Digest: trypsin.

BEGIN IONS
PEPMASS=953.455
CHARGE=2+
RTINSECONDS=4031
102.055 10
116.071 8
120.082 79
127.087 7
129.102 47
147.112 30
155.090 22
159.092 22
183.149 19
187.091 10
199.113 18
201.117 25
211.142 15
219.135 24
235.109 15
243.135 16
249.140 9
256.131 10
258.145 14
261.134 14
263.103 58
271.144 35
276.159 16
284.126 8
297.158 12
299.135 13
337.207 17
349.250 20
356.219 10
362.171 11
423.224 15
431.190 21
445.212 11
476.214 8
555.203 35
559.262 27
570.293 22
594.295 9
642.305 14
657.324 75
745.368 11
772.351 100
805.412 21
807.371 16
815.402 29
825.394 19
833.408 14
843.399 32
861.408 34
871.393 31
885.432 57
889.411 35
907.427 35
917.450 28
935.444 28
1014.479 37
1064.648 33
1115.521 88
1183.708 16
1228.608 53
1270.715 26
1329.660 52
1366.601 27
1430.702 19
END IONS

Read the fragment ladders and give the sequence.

At charge 2+, a precursor m/z of 953.455 gives a neutral mass of 1904.895 Da.

y ions, from the C-terminus, starting at water plus a proton (19.018):
y1 147.112: +128.094 = K
y2 276.159: +129.047 = E
y3 423.224: +147.065 = F
y4 570.293: +147.069 = F
y5 657.324: +87.031 = S
y6 772.351: +115.027 = perhaps D
y7 885.432: +113.081 = L/I
y8 1014.479: +129.047 = E
y9 1115.521: +101.042 = T
y10 1228.608: +113.087 = L/I
y11 1329.660: +101.052 = T
y12 1430.702: +101.042 = T
Gap between the last y ion and the whole peptide (MH+): 475.20 = a gap, not read here

b series, reading in from the N-terminus, initial value a proton (1.007):
b2 263.103: +262.096 = possibly D + F, or M + M
b3 362.171: +99.068 = V
b4 476.214: +114.043 = N

That gives <gap 262.096>VNTTLTEL<gap 115.027>SFFEK; these steps do not settle the rest. L stands for leucine or isoleucine, which have the same mass.

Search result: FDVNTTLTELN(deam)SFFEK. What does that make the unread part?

FD weighs 262.095, for the gap of 262.096.
N(deam) weighs 115.027, for the gap of 115.027.
The peptide's calculated mass is 1904.904 Da.

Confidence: 0.99
Peaks accounted for:
y(6) 772.351
y(9) 1115.521
imm. F 120.082
y(5) 657.324
b(2) 263.103
y(7) 885.432
y(10) 1228.608
y(11) 1329.660
y(1)-H2O 129.102
y(8) 1014.479
y(1) 147.112
y(4) 570.293
y(12) 1430.702
y(2) 276.159
internal-EL 243.135
a(2) 235.109
y(3) 423.224
y(2)-H2O 258.145
b(3) 362.171
imm. E 102.055
b(4) 476.214